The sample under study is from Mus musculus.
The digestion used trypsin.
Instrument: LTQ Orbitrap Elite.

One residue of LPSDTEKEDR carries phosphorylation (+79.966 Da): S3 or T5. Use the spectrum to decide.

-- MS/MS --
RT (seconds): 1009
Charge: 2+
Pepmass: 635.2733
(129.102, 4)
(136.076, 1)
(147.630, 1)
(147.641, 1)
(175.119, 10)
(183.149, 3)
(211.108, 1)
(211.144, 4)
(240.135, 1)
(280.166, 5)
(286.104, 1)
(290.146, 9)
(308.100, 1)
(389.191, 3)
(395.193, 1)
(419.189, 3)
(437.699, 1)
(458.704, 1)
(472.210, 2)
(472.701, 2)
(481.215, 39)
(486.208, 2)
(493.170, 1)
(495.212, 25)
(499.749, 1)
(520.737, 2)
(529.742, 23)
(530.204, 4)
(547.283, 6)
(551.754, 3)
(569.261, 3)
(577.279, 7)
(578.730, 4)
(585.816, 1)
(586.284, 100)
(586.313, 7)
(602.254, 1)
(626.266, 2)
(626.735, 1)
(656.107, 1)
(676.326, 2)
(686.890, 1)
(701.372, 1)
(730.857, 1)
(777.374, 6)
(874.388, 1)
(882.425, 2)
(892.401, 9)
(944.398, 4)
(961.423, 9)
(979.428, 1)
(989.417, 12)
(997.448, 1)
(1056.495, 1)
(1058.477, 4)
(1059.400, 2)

The signal assigned to y6++ at 389.191, y6 at 777.374 and y7 at 892.401 is compatible with S3 and not with T5. Localized to S3: LPS(ph)DTEKEDR.

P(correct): 0.99
Peak labels: 175.12 -> y1 | 290.15 -> y2 | 419.19 -> y3 | 547.28 -> y4 | 676.33 -> y5 | 777.37 -> y6 | 389.19 -> y6++ | 892.40 -> y7 | 1059.40 -> y8 | 530.20 -> y8++ | 578.73 -> y9++ | 211.14 -> b2 | 493.17 -> b4 | 874.39 -> y7-H2O | 437.70 -> y7-H2O++ | 961.42 -> y8-H3PO4 | 481.22 -> y8-H3PO4++ | 1058.48 -> y9-H3PO4 | 529.74 -> y9-H3PO4++ | 280.17 -> b3-H3PO4 | 395.19 -> b4-H3PO4 | 882.43 -> b8-H3PO4 | 997.45 -> b9-H3PO4 | 183.15 -> a2 | 586.28 -> p-H3PO4++ | 626.27 -> p-H2O++